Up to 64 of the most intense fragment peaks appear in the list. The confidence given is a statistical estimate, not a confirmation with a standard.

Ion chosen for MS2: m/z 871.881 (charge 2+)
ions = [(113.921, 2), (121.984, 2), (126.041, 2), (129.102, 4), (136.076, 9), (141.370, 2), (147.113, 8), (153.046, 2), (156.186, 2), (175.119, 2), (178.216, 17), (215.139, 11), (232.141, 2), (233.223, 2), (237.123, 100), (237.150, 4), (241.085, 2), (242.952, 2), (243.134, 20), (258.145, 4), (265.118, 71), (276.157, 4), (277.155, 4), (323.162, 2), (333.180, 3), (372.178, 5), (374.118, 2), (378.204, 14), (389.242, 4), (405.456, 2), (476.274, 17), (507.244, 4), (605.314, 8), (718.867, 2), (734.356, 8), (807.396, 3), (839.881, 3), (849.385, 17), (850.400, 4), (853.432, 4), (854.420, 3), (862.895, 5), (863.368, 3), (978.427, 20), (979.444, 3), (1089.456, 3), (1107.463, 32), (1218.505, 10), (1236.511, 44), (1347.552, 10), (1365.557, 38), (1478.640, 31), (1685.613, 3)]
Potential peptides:
1. TYLEEEEDEESLEK, very high, 99%
PTMs: none
Elemental formula: C73H111N15O34
Calculated monoisotopic mass: 1741.7418 Da
Intensity explained: 87%
Bonds covered: 12 of 13
Assigned peaks:
mz,ion
129.10,y(1)-H2O+
136.08,imm. Y
147.11,y(1)+
215.14,internal-LE-CO
237.12,a(2)+
243.13,internal-LE
258.15,y(2)-H2O+
265.12,b(2)+
276.16,y(2)+
277.16,internal-YL
372.18,internal-LEE
374.12,internal-EED
378.20,b(3)+
389.24,y(3)+
476.27,y(4)+
507.24,b(4)+
605.31,y(5)+
734.36,y(6)+
849.39,y(7)+
850.40,y(7)+ M+1
863.37,p-NH3++
978.43,y(8)+
979.44,y(8)+ M+1
1089.46,y(9)-H2O+
1107.46,y(9)+
1218.51,y(10)-H2O+
1236.51,y(10)+
1347.55,y(11)-H2O+
1365.56,y(11)+
1478.64,y(12)+

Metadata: Recorded for this sample: run type: standard; material: synthetic tryptic peptide pool. Spectra were acquired by HCD fragmentation; the instrument was Orbitrap Fusion ETD. Source: synthetic peptides.